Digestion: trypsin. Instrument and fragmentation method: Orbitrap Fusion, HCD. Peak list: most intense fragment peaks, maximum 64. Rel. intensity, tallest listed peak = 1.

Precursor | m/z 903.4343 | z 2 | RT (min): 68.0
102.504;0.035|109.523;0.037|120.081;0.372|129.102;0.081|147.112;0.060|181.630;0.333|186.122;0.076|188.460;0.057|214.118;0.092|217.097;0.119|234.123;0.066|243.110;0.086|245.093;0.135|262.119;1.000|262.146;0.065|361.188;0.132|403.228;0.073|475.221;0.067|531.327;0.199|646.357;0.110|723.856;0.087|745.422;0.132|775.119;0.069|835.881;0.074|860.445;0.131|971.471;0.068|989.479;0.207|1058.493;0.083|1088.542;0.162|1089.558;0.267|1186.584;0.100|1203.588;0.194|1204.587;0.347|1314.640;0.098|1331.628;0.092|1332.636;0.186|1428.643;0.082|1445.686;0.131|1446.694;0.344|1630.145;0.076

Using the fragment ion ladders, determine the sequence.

A precursor at m/z 903.4343 with charge 2+ means a neutral mass of 1804.854 Da.

y fragments, read from the C-terminus, starting with one water and one proton (19.018):
y1 147.112: +128.094 = K
y? 531.327: +384.215 = residues not identified by this step
y? 646.357: +115.030 = D
y? 745.422: +99.065 = V
y? 860.445: +115.023 = D
y? 989.479: +129.034 = E
y? 1088.542: +99.063 = V
y? 1203.588: +115.046 = D
y? 1331.628: +128.040 = Q
y? 1445.686: +114.058 = N
End of the y ladder to MH+: 360.18 = residues not identified by this step

b series read N-terminus first; origin at a proton (1.007):
b2 262.119: +261.112 = possibly F + N (order not shown)
b3 361.188: +99.069 = V
b4 475.221: +114.033 = N

Together the steps give <261.112>VNQDVEDVD<384.215>K, with each open stretch written as its mass.

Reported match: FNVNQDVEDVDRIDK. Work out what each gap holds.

Gap 261.112 -> FN (261.111)
Gap 384.215 -> RID (384.212)
The peptide's calculated mass is 1804.859 Da.

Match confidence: very strong, 99%
Fragment ions: 120.081 imm(F), 129.102 y1-H2O, 147.112 y1, 186.122 internal-NV-CO, 214.118 internal-NV, 234.123 a2, 243.110 internal-NQ, 245.093 b2-NH3, 262.119 b2, 361.188 b3, 475.221 b4, 531.327 y4, 646.357 y5, 745.422 y6, 860.445 y7, 971.471 y8-H2O, 989.479 y8, 1088.542 y9, 1203.588 y10, 1331.628 y11, 1428.643 y12-NH3, 1445.686 y12